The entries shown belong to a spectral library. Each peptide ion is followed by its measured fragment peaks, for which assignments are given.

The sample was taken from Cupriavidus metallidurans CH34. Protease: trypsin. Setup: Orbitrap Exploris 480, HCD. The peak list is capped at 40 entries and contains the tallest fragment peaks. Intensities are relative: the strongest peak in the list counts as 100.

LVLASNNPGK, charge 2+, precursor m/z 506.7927
110.071	17%
120.081	7%
129.102	19% (y1-H2O)
130.086	6% (y1-NH3)
136.075	10%
141.103	6%
147.113	9% (y1)
152.057	3%
157.133	10% (int. LA-CO)
159.076	4% (int. AS)
175.119	18%
185.129	6% (int. LA)
185.165	100% (a2)
197.128	3%
204.134	5% (y2)
213.087	6%
213.160	47% (b2)
215.139	4%
283.176	4% (y3-H2O)
301.187	43% (y3)
326.244	4% (b3)
343.209	4%
353.179	4%
398.204	8% (y4-NH3)
400.227	4%
415.230	10% (y4)
442.277	9%
500.246	7%
500.352	4%
529.274	4% (y5)
616.303	26% (y6)
653.376	4%
656.263	5%
669.331	4% (y7-H2O)
687.341	29% (y7)
783.401	7% (y8-NH3)
799.450	3%
800.425	47% (y8)
899.504	4%
914.479	7%
Assignment confidence: 99%